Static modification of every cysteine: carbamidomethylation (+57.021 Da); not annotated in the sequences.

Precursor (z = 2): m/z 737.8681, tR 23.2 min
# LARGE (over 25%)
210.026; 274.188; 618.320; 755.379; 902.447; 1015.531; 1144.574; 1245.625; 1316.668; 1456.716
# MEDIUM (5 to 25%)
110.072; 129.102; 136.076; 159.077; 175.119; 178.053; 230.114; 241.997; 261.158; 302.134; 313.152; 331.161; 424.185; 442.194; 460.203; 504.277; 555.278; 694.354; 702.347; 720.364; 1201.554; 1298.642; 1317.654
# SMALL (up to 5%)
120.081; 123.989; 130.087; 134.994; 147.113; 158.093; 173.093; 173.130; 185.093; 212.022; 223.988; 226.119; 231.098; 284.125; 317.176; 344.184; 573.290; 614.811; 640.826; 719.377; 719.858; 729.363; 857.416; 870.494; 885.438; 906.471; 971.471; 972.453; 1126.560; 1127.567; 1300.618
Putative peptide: SAATELFHNTEVR (prob. 99%)
Chemical formula: C63H99N19O22 | Calculated mass: 1473.7212 Da | Intensity explained: 78% | Bonds covered: 11 of 12 | Source protein: CBS domain containing protein (ACA1_273500, L8GG64) | Order not fixed by the main ion series: T10-E11
Peaks accounted for: immonium H at 110.072, immonium F at 120.081, y1-NH3 at 158.093, b2 at 159.077, int AT at 173.093, y1 at 175.119, b3 at 230.114, int TE at 231.098, int LF at 261.158, y2 at 274.188, int ATE-H2O at 284.125, int ATE at 302.134, b4-H2O at 313.152, b4 at 331.161, int TEL at 344.184, b5-H2O at 442.194, b5 at 460.203, y4 at 504.277, b6-H2O at 555.278, b6 at 573.290, y5 at 618.320, y12 2+ at 694.354, b7-H2O at 702.347, b7 at 720.364, precursor-NH3 2+ at 729.363, y6 at 755.379, b8 at 857.416, y7 at 902.447, y8 at 1015.531, y9-H2O at 1126.560, y9 at 1144.574, b11 at 1201.554, y10 at 1245.625, y11-H2O at 1298.642, b12 at 1300.618, y11 at 1316.668

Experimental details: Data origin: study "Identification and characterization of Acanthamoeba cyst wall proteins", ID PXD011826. The sample was sourced from Acanthamoeba castellanii str. Neff. Experimental condition: strain: Neff; material: purified mature cyst walls. The peptides result from digestion with trypsin.